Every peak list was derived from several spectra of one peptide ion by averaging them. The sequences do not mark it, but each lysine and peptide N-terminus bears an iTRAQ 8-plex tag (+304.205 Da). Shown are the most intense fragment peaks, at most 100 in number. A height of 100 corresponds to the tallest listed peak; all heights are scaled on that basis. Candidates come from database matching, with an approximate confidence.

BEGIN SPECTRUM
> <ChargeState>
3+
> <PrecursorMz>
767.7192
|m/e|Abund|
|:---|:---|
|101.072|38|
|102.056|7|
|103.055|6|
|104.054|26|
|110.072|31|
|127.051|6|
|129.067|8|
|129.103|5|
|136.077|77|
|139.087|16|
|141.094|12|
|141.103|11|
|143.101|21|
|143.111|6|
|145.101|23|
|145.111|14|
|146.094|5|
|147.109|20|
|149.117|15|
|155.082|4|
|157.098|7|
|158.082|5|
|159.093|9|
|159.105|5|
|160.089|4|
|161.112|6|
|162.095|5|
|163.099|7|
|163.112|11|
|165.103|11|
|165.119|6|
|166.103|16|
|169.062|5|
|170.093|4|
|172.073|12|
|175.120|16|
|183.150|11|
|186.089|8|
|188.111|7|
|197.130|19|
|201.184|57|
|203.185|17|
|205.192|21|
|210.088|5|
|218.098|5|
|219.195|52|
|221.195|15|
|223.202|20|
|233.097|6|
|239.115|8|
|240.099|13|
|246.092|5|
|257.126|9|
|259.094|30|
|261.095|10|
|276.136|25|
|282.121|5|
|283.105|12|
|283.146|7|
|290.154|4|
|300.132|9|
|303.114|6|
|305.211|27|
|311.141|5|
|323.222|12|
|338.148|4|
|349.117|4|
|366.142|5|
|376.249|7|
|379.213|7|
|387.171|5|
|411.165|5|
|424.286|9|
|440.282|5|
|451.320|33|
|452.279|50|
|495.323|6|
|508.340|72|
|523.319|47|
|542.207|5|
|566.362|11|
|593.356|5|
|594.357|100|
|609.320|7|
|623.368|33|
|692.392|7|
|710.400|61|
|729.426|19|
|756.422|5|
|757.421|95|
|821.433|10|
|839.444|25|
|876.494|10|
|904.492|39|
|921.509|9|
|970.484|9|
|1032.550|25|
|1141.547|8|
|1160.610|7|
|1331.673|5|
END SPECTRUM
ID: FAAYFQQGNMESN(deam)GK 99%
PTMs: deamidation on N13
Elemental formula: C88[13C]14H153N25[15N]2O31S
Explained intensity: 58%
Cleavages seen: 13 of 14
From protein: Glucose-6-phosphate isomerase (pgi, P0A6T1)
Protein positions: 345-359
Species: Escherichia coli
Order taken from the database: G8-N9
Identified fragments:
y1+ +K 451.32
y2+ +G 508.34
y3+ +N(deam) 623.37
y4+ +S 710.40
y5+ +E 839.44
y6+ +M 970.48
y8+ +GN 1141.55
b1+ +F 452.28
b2+ +A 523.32
b3+ +A 594.36
b4+ +Y 757.42
b5+ +F 904.49
b6+ +Q 1032.55
b7+ +Q 1160.61
b9+ +GN 1331.67
y4-H2O+ 692.39
y5-H2O+ 821.43
a1+ 424.29
a2+ 495.32
a3+ 566.36
a4+ 729.43
a5+ 876.49
internal GN 172.07
internal QG 186.09
internal NM-CO 218.10
internal ME-CO 233.10
internal NM 246.09
internal QQ 257.13
internal ME 261.10
internal FQ 276.14
internal YF-CO 283.15
internal QGN 300.13
internal GNM 303.11
internal YF 311.14
immonium Q 101.07
immonium E 102.06
immonium M 104.05
immonium Y 136.08
whole tag 305.21

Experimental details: The origin of the sample is Escherichia coli. Precursor fragmentation: HCD.